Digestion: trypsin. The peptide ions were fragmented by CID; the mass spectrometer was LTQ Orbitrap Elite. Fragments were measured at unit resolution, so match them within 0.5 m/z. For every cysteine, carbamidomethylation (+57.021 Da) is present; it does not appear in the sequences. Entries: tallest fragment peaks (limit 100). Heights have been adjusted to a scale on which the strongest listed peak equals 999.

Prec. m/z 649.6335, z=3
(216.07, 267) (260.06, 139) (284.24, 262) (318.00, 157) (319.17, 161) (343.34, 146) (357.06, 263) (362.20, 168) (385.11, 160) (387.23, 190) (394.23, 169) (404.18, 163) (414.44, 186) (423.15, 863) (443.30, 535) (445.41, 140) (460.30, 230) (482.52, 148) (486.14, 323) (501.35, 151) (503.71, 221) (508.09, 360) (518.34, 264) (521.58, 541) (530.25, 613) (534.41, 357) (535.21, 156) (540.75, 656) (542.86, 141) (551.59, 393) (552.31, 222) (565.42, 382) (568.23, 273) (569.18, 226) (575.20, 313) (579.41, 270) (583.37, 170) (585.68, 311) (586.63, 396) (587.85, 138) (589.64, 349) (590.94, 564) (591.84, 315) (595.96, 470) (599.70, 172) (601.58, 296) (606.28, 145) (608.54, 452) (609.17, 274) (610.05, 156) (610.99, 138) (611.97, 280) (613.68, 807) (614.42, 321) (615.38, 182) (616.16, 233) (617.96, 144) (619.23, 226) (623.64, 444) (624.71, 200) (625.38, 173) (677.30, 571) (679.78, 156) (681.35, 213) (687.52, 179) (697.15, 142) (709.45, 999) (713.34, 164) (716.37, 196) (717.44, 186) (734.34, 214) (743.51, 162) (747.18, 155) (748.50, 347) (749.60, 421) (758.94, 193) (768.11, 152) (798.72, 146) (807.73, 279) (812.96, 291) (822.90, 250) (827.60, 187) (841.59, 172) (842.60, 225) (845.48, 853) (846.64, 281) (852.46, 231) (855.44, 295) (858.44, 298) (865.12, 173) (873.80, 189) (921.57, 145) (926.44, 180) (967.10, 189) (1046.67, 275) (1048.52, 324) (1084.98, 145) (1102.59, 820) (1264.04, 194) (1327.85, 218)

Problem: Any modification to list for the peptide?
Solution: No, nothing to report.

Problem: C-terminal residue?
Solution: Residue: arginine (R).

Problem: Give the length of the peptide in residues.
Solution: 18 residues.

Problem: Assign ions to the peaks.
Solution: 709.45 b13^2; 845.48 y8; 1102.59 b10; 530.25 y5; 677.30 y6; 443.30 y4; 748.50 y7; 846.64 y8 M+1; 681.35 y13^2; 625.38 b6-H2O; 713.34 b7-NH3; 343.34 b3

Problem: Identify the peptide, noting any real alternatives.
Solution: LTQDQGSNEEPAFSPNGR - secure